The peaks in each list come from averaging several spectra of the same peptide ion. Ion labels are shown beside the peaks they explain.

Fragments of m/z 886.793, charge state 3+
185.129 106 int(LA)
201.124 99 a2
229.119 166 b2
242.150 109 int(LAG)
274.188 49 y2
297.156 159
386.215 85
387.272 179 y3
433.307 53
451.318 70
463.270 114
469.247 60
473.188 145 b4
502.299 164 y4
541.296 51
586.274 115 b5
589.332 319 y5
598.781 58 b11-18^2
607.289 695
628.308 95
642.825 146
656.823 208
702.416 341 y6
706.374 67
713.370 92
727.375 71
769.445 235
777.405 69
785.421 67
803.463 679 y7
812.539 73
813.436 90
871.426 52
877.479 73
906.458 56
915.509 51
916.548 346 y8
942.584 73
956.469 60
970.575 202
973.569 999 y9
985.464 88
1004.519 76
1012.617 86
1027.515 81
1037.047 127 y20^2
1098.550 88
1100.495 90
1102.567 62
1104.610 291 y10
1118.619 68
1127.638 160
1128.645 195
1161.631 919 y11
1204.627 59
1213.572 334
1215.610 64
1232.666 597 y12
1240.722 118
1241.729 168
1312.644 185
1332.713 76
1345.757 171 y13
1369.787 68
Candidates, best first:
1. IDEDLKN[Deamidated]QAADVLAGMGLTISDLVR (firm, 99%)
PTMs: deamidation on N7
Formula: C113H192N30O41S
Intensity explained: 54%
Protein's organism: Escherichia coli
Residues whose order the peaks leave open: I1-D2, E3-D4, K6-V12, V24-R25

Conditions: The biological material was derived from Escherichia coli. Which fragmentation method? HCD.